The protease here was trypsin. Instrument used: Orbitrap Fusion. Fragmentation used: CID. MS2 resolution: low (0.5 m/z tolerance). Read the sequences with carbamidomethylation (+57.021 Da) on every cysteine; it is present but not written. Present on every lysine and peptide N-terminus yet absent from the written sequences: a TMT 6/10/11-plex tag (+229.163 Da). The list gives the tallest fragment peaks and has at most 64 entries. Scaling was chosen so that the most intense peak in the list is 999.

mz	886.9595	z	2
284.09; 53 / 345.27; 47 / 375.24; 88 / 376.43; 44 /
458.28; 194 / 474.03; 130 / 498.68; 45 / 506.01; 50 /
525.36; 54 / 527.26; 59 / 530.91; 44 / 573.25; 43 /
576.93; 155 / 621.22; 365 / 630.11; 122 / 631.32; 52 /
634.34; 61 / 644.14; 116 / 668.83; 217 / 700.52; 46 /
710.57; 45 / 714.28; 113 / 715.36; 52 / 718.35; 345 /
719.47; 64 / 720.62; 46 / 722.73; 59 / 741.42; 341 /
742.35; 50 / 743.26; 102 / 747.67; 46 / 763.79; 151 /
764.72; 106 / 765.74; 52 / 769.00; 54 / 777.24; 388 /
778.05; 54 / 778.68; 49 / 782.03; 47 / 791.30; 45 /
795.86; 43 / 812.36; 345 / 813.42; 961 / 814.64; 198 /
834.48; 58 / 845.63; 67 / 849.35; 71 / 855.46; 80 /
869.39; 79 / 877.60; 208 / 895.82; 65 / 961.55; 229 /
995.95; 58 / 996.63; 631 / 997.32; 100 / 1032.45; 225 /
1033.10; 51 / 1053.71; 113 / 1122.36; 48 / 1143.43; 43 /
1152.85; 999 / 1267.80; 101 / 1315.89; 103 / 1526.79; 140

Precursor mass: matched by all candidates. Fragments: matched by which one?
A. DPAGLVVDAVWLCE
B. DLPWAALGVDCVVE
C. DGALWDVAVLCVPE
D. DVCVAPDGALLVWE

Answer: B, DLPWAALGVDCVVE.

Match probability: 99%
Assigned peaks: 1152.85 is b_9+ | 996.63 is b_7+ | 777.24 is y_7+ | 621.22 is y_5+ | 812.36 is b_5+ | 741.42 is b_4+ | 961.55 is y_9+ | 1032.45 is y_10+ | 458.28 is b_2+ | 1526.79 is b_12+ | 1053.71 is b_8+ | 1315.89 is y_12+ | 1267.80 is b_10+ | 855.46 is a_6+ | 527.26 is a_3+ | 778.05 is y_7+ 13C | 742.35 is b_4+ 13C | 345.27 is b_1+